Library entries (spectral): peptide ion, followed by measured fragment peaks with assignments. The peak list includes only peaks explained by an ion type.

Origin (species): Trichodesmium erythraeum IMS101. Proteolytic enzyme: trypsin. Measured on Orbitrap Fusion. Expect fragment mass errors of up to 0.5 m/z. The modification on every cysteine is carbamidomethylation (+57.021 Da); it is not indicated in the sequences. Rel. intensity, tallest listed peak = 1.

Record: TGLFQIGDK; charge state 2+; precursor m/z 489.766
m/z: 707.30 | h: 1.00 | annotation: y6,
m/z: 432.23 | h: 0.73 | annotation: y4,
m/z: 319.07 | h: 0.49 | annotation: y3,
m/z: 543.26 | h: 0.42 | annotation: y5-NH3,
m/z: 708.31 | h: 0.39 | annotation: y6 13C,
m/z: 159.03 | h: 0.32 | annotation: b2,
m/z: 560.24 | h: 0.26 | annotation: y5,
m/z: 433.24 | h: 0.22 | annotation: y4 13C,
m/z: 820.38 | h: 0.18 | annotation: y7,
m/z: 262.13 | h: 0.16 | annotation: y2,
m/z: 877.38 | h: 0.14 | annotation: y8,
m/z: 147.02 | h: 0.13 | annotation: y1,
m/z: 272.12 | h: 0.10 | annotation: b3,
m/z: 354.16 | h: 0.10 | annotation: y6++,
m/z: 544.23 | h: 0.09 | annotation: y5-NH3 13C,
m/z: 821.39 | h: 0.07 | annotation: y7 13C,
m/z: 547.22 | h: 0.06 | annotation: b5,
m/z: 141.08 | h: 0.05 | annotation: b2-H2O
Match probability: 99%

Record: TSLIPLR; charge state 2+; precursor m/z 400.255
m/z: 385.23 | h: 1.00 | annotation: y3,
m/z: 498.30 | h: 0.49 | annotation: y4,
m/z: 611.36 | h: 0.47 | annotation: y5,
m/z: 175.04 | h: 0.44 | annotation: y1,
m/z: 368.20 | h: 0.41 | annotation: y3-NH3,
m/z: 284.11 | h: 0.22 | annotation: b3-H2O,
m/z: 499.28 | h: 0.22 | annotation: y4 13C,
m/z: 161.10 | h: 0.22 | annotation: a2,
m/z: 698.40 | h: 0.17 | annotation: y6,
m/z: 189.05 | h: 0.15 | annotation: b2,
m/z: 369.20 | h: 0.15 | annotation: y3-NH3 13C,
m/z: 171.09 | h: 0.09 | annotation: b2-H2O,
m/z: 271.17 | h: 0.07 | annotation: y2-NH3,
m/z: 367.19 | h: 0.07 | annotation: y3-H2O,
m/z: 288.14 | h: 0.06 | annotation: y2,
m/z: 158.13 | h: 0.05 | annotation: y1-NH3,
m/z: 481.30 | h: 0.05 | annotation: y4-NH3,
m/z: 680.43 | h: 0.03 | annotation: y6-H2O,
m/z: 482.31 | h: 0.02 | annotation: y4-NH3 13C,
m/z: 302.14 | h: 0.02 | annotation: b3
Match probability: 99%

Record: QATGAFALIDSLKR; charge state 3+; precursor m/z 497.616
m/z: 618.33 | h: 1.00 | annotation: y5,
m/z: 731.41 | h: 0.91 | annotation: y6,
m/z: 629.25 | h: 0.46 | annotation: b7-H2O,
m/z: 503.29 | h: 0.45 | annotation: y4,
m/z: 619.32 | h: 0.41 | annotation: y5 13C,
m/z: 732.41 | h: 0.38 | annotation: y6 13C,
m/z: 844.50 | h: 0.37 | annotation: y7,
m/z: 558.20 | h: 0.33 | annotation: b6-H2O,
m/z: 915.51 | h: 0.30 | annotation: y8,
m/z: 175.11 | h: 0.27 | annotation: y1,
m/z: 845.50 | h: 0.23 | annotation: y7 13C,
m/z: 366.18 | h: 0.18 | annotation: y6++,
m/z: 411.23 | h: 0.18 | annotation: b5-H2O,
m/z: 341.16 | h: 0.18 | annotation: b4-NH3,
m/z: 504.34 | h: 0.15 | annotation: y4 13C,
m/z: 422.69 | h: 0.14 | annotation: y7++,
m/z: 742.36 | h: 0.13 | annotation: b8-H2O,
m/z: 458.25 | h: 0.12 | annotation: y8++,
m/z: 1062.54 | h: 0.11 | annotation: y9,
m/z: 714.42 | h: 0.10 | annotation: y6-NH3,
m/z: 416.23 | h: 0.10 | annotation: y3,
m/z: 601.29 | h: 0.10 | annotation: y5-NH3,
m/z: 455.26 | h: 0.09 | annotation: y13+++,
m/z: 157.14 | h: 0.08 | annotation: y1-H2O,
m/z: 172.11 | h: 0.08 | annotation: a2,
m/z: 532.29 | h: 0.08 | annotation: y9++,
m/z: 600.30 | h: 0.07 | annotation: y5-H2O,
m/z: 595.91 | h: 0.06 | annotation: y11++,
m/z: 303.20 | h: 0.06 | annotation: y2
Match probability: 99%

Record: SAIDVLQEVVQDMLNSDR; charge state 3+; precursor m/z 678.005
m/z: 850.29 | h: 1.00 | annotation: y7,
m/z: 978.24 | h: 0.67 | annotation: y8,
m/z: 491.20 | h: 0.46 | annotation: y4,
m/z: 979.34 | h: 0.44 | annotation: y8 13C,
m/z: 604.26 | h: 0.43 | annotation: y5,
m/z: 735.30 | h: 0.43 | annotation: y6,
m/z: 377.12 | h: 0.27 | annotation: y3,
m/z: 1077.44 | h: 0.27 | annotation: y9,
m/z: 175.15 | h: 0.27 | annotation: y1,
m/z: 1176.60 | h: 0.25 | annotation: y10,
m/z: 736.43 | h: 0.20 | annotation: y6 13C,
m/z: 581.25 | h: 0.20 | annotation: b6-H2O,
m/z: 961.32 | h: 0.19 | annotation: y8-NH3,
m/z: 851.39 | h: 0.18 | annotation: y7 13C,
m/z: 856.38 | h: 0.16 | annotation: b8
Match probability: 98%

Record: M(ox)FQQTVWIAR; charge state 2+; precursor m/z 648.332
m/z: 175.09 | h: 1.00 | annotation: y1,
m/z: 545.26 | h: 0.86 | annotation: y4,
m/z: 745.38 | h: 0.83 | annotation: y6,
m/z: 873.44 | h: 0.82 | annotation: y7,
m/z: 1001.48 | h: 0.68 | annotation: y8,
m/z: 267.08 | h: 0.64 | annotation: a2,
m/z: 874.48 | h: 0.50 | annotation: y7 13C,
m/z: 359.20 | h: 0.42 | annotation: y3,
m/z: 746.29 | h: 0.39 | annotation: y6 13C,
m/z: 644.33 | h: 0.39 | annotation: y5,
m/z: 1002.53 | h: 0.37 | annotation: y8 13C,
m/z: 856.44 | h: 0.34 | annotation: y7-NH3,
m/z: 984.46 | h: 0.28 | annotation: y8-NH3,
m/z: 855.47 | h: 0.22 | annotation: y7-H2O,
m/z: 342.14 | h: 0.22 | annotation: y3-NH3,
m/z: 423.06 | h: 0.21 | annotation: b3,
m/z: 546.26 | h: 0.21 | annotation: y4 13C,
m/z: 295.08 | h: 0.18 | annotation: b2,
m/z: 246.15 | h: 0.18 | annotation: y2,
m/z: 341.17 | h: 0.15 | annotation: y3-H2O
Match probability: 99%

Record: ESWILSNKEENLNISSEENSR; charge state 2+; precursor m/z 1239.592
m/z: 385.04 | h: 1.00 | annotation: b3-H2O,
m/z: 808.33 | h: 0.81 | annotation: y7,
m/z: 1035.50 | h: 0.80 | annotation: y9,
m/z: 1148.50 | h: 0.72 | annotation: y10,
m/z: 516.23 | h: 0.66 | annotation: b4,
m/z: 159.05 | h: 0.56 | annotation: imm W,
m/z: 403.17 | h: 0.55 | annotation: b3,
m/z: 925.41 | h: 0.44 | annotation: y16++,
m/z: 1036.48 | h: 0.34 | annotation: y9 13C,
m/z: 1262.54 | h: 0.29 | annotation: y11,
m/z: 825.38 | h: 0.29 | annotation: y14++
Match probability: 99%